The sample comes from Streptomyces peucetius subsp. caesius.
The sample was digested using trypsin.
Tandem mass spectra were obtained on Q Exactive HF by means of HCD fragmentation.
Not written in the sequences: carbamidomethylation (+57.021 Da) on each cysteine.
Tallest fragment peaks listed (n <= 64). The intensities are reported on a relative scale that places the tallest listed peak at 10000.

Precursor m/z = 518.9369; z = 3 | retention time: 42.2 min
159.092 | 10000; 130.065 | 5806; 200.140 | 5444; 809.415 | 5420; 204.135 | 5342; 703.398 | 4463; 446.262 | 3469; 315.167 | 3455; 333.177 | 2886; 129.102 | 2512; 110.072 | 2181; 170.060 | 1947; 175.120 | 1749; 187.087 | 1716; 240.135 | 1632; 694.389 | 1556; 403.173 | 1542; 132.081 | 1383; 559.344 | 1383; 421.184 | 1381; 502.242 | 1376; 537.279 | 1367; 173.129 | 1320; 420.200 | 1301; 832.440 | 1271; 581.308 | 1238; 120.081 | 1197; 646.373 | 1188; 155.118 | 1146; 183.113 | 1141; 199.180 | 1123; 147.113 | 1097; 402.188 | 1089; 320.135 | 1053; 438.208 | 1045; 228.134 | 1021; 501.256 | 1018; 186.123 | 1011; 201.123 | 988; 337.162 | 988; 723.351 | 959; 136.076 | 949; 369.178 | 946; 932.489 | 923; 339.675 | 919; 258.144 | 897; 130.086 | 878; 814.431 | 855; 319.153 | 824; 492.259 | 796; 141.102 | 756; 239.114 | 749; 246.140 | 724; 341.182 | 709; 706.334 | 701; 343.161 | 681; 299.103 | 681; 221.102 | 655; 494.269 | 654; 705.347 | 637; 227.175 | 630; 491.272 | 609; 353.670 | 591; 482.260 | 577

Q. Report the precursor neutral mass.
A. 1553.789 Da, the result of (m/z minus 1.00728) times 3.

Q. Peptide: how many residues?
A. Residues: 14.

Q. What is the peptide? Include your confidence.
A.
1) QAHTVWEGSLLEGK [0.99]

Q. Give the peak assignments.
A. y1 at 147.113, y2 at 204.135, y3 at 333.177, y4 at 446.262, y5 at 559.344, y6 at 646.373, y7 at 703.398, y8 at 832.440, b3 at 337.162, b4 at 438.208, b5 at 537.279, b6 at 723.351, y1-H2O at 129.102, y1-NH3 at 130.086, y2-H2O at 186.123, y3-H2O at 315.167, y8-H2O at 814.431, y9-NH3 2+ at 501.256, b3-H2O at 319.153, b3-NH3 at 320.135, b4-H2O at 420.200, b4-NH3 at 421.184, b6-H2O at 705.347, b6-NH3 at 706.334, b6-NH3 2+ at 353.670, int. TV-CO at 173.129, int. TV-H2O at 183.113, int. LL-CO at 199.180, int. TV at 201.123, int. HT-H2O at 221.102, int. LL at 227.175, int. HT at 239.114, int. GSL-H2O at 240.135, int. GSL at 258.144, immonium H at 110.072, immonium W at 159.092
Further peaks fit a co-eluting peptide: NIDLSGYVR, charge 2, m/z 518.78; its peaks: y1 at 175.120, b2 at 228.134, b3 at 343.161, y4 at 494.269, y5 at 581.308, y6 at 694.389, y7 at 809.415